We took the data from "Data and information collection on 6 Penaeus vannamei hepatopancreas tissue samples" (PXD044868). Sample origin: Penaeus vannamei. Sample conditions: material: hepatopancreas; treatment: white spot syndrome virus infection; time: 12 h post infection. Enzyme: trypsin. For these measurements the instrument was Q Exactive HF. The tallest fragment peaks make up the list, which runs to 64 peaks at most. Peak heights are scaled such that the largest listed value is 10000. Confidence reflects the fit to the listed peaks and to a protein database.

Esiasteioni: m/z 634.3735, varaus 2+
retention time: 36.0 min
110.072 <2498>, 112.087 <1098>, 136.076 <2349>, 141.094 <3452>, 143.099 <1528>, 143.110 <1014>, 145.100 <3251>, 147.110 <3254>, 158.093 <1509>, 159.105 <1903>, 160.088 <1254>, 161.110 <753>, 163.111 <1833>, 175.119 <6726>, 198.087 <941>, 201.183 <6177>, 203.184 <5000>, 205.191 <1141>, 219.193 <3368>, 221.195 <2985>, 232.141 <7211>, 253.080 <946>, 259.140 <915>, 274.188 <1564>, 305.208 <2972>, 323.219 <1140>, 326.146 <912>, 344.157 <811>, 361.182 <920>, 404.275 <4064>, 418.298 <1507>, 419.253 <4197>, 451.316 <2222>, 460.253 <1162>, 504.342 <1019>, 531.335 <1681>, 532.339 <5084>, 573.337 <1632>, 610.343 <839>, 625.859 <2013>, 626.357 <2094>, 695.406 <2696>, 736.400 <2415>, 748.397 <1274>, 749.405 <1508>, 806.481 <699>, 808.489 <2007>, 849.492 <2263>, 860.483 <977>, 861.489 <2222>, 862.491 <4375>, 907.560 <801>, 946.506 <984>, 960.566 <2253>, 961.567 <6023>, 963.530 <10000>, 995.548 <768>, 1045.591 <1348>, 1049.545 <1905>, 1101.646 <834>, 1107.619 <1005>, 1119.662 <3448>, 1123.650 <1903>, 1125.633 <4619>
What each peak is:
  175.119 y1 +R
  232.141 y2 +G
  361.182 y3 +E
  460.253 y4 +V
  573.337 y5 +L
  736.400 y6 +Y
  849.492 y7 +L
  419.253 b1 +[+304.2054]-N
  532.339 b2 +L
  695.406 b3 +Y
  808.489 b4 +L
  907.560 b5 +V
  158.093 y1-NH3
  344.157 y3-NH3
  504.342 a2
  625.859 parent-NH3(2+)
  112.087 Imm-R-NH3
  136.076 Imm-Y
  626.357 parent-NH3(2+) 13C
Possible peptides:
1) [+304.2054]-NLYLVEGR (99%)
Modified residues: an iTRAQ 8-plex tag on the N-terminus
Chemical formula: C50[13C]7H94N15[15N]O16
Calculated monoisotopic mass: 1266.7239 Da
Precursor error: +6.7 ppm
Share of listed intensity explained: 31%
Bonds covered: 7 of 7
Observed mass: 1266.732 Da
Peptide ends: one end was not made by the enzyme
Stretches of unproven order: none